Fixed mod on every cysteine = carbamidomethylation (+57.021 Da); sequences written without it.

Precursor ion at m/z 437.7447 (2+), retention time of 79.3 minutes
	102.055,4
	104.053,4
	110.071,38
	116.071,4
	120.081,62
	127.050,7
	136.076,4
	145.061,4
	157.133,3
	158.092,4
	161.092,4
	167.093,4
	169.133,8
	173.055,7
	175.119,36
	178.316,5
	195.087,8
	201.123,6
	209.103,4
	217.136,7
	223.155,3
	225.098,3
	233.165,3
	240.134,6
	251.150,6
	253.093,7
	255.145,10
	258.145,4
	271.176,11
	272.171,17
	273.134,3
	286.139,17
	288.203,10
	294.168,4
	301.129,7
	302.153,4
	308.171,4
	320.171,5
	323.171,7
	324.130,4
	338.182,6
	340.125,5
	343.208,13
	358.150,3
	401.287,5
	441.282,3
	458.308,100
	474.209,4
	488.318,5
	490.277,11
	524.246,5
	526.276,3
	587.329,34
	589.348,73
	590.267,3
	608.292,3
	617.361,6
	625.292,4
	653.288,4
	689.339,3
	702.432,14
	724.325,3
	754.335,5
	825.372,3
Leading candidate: GDLMGILR (confidence 0.99)
Mods: none
Calculated monoisotopic mass: 873.4742 Da
Error: +0.7 ppm
Explained intensity: 46%
Bond coverage: 6 of 7
Matched peaks:
	102.055,4 unassigned
	104.053,4 imm M
	110.071,38 unassigned
	116.071,4 unassigned
	120.081,62 unassigned
	127.050,7 unassigned
	136.076,4 unassigned
	145.061,4 a2
	157.133,3 unassigned
	158.092,4 y1-NH3
	161.092,4 unassigned
	167.093,4 unassigned
	169.133,8 unassigned
	173.055,7 b2
	175.119,36 y1
	178.316,5 unassigned
	195.087,8 unassigned
	201.123,6 unassigned
	209.103,4 unassigned
	217.136,7 unassigned
	223.155,3 unassigned
	225.098,3 unassigned
	233.165,3 unassigned
	240.134,6 unassigned
	251.150,6 unassigned
	253.093,7 unassigned
	255.145,10 unassigned
	258.145,4 a3
	271.176,11 y2-NH3
	272.171,17 unassigned
	273.134,3 unassigned
	286.139,17 b3
	288.203,10 y2
	294.168,4 unassigned
	301.129,7 unassigned
	302.153,4 internal LMG
	308.171,4 unassigned
	320.171,5 unassigned
	323.171,7 unassigned
	324.130,4 unassigned
	338.182,6 unassigned
	340.125,5 unassigned
	343.208,13 y6-NH3^2
	358.150,3 unassigned
	401.287,5 y3
	441.282,3 y4-NH3
	458.308,100 y4
	474.209,4 unassigned
	488.318,5 unassigned
	490.277,11 unassigned
	524.246,5 unassigned
	526.276,3 unassigned
	587.329,34 unassigned
	589.348,73 y5
	590.267,3 unassigned
	608.292,3 unassigned
	617.361,6 unassigned
	625.292,4 unassigned
	653.288,4 unassigned
	689.339,3 unassigned
	702.432,14 y6
	724.325,3 unassigned
	754.335,5 unassigned
	825.372,3 unassigned
Likely co-fragmented peptide: TSLHADEAFLGHYHLSHDPFAPR [z=6] - y2 272.171, y4 490.277, y5 587.329, b6 625.292, b7 754.335, b8 825.372

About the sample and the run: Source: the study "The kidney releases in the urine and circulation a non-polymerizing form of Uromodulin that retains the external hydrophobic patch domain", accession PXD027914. Experimental condition: organism: Homo sapiens; method: Orbitrap Fusion Lumos, trypsin digest, EThcD. The proteins underwent trypsin digestion. Which fragmentation method? HCD.